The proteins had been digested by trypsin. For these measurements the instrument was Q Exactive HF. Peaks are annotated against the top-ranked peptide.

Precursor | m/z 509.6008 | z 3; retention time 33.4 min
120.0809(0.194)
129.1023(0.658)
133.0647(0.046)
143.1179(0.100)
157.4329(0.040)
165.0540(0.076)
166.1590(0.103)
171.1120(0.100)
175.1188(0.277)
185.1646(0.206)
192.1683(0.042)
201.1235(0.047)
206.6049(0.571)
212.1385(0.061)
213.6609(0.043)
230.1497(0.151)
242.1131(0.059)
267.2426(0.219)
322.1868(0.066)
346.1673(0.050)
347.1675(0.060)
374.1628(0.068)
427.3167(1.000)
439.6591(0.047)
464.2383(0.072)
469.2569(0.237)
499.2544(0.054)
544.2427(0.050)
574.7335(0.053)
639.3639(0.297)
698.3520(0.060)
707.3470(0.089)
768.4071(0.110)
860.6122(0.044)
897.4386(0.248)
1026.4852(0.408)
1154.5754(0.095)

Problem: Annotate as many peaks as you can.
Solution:
ion	m/z
y1 +R	175.12
y2 +F	322.19
y3 +F	469.26
y5 +GL	639.36
y6 +E	768.41
y7 +E	897.44
y8 +E	1026.49
y9 +K	1154.58
y12^2+ +GTT	707.35
b2 +IG	171.11
y12-18^2+	698.35
a2	143.12
imm. F	120.08

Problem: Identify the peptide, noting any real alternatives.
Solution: IGTTKEEEGLFFR
Conf.: almost certain, 99%

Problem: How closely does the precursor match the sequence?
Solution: Calculated m/z 509.5998 implies an error of +1.9 ppm.

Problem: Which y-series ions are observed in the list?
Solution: y1, y2, y3, y5, y6, y7, y8, y9 and y12.

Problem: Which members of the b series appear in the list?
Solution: b2.

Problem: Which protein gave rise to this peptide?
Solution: DNA helicase (PFDSM3638_09290, A0A5C0XT38), residues 203 to 215.